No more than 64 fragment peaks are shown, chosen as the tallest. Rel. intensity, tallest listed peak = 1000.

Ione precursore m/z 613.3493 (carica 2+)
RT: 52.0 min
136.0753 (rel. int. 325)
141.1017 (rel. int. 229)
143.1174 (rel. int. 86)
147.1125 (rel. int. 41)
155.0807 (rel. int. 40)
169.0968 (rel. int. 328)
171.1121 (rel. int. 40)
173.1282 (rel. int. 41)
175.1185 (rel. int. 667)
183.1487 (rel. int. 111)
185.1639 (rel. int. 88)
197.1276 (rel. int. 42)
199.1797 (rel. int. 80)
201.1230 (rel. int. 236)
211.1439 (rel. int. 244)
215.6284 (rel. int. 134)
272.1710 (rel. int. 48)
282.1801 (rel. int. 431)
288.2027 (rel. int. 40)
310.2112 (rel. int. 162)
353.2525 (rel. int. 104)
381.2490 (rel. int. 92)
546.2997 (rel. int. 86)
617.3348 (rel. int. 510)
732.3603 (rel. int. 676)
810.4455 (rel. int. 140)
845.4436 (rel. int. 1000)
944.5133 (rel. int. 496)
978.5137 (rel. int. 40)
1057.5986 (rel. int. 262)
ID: APLVIDAGGVSAR
Reliability: 99%
Bond coverage: 7 of 12
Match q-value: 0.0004
Precursor neutral mass: 1224.684 Da
Marked peaks: 845.4436 is y9; 732.3603 is y8; 175.1185 is y1; 617.3348 is y7; 944.5133 is y10; 282.1801 is b3; 169.0968 is b2; 1057.5986 is y11; 211.1439 is internal-PL; 141.1017 is a2; 310.2112 is internal-PLV; 183.1487 is internal-PL-28; 353.2525 is a4; 381.2490 is b4; 546.2997 is y6

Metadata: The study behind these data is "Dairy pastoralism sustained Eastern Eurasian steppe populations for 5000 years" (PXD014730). Sample details: organism: Homo sapiens (ancient); material: dental calculus; extract: demineralized, SP3 protein extraction. The sample was digested using trypsin. The data come from Q Exactive.